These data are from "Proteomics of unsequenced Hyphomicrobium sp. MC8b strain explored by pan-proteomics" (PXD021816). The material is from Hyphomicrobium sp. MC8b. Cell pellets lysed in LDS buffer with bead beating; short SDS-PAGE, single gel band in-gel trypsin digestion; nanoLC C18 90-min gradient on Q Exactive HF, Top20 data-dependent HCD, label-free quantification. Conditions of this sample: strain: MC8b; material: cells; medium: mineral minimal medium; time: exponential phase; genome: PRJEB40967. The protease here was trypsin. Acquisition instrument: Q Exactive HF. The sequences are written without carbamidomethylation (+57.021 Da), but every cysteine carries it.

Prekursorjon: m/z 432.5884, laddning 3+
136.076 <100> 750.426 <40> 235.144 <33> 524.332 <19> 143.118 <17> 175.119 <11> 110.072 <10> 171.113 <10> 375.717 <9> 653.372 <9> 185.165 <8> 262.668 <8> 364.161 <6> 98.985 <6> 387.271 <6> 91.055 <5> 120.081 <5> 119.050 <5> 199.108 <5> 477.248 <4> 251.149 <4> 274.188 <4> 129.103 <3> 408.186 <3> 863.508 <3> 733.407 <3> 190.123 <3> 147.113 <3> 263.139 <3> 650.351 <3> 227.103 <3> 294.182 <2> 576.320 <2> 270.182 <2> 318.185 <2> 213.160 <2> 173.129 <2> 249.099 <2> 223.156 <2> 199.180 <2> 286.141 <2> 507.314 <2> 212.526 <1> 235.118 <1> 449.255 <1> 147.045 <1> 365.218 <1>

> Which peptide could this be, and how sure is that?
YVGLLPEHLVR [confident, 99%]

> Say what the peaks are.
m/z 136.076: immonium Y
m/z 750.426: y6+
m/z 235.144: a2+
m/z 524.332: y4+
m/z 143.118: int. GL-CO
m/z 175.119: y1+
m/z 110.072: immonium H
m/z 171.113: int. GL
m/z 375.717: y6++
m/z 653.372: y5+
m/z 185.165: int. LV-CO
m/z 262.668: y4++
m/z 364.161: int. PEH
m/z 387.271: y3+
m/z 199.108: int. PE-CO
m/z 477.248: int. LPEH
m/z 251.149: int. HL
m/z 274.188: y2+
m/z 863.508: y7+
m/z 733.407: y6-NH3+
m/z 263.139: b2+
m/z 227.103: int. PE
m/z 270.182: int. VGL
m/z 318.185: y5-H2O++
m/z 213.160: int. LV
m/z 223.156: int. HL-CO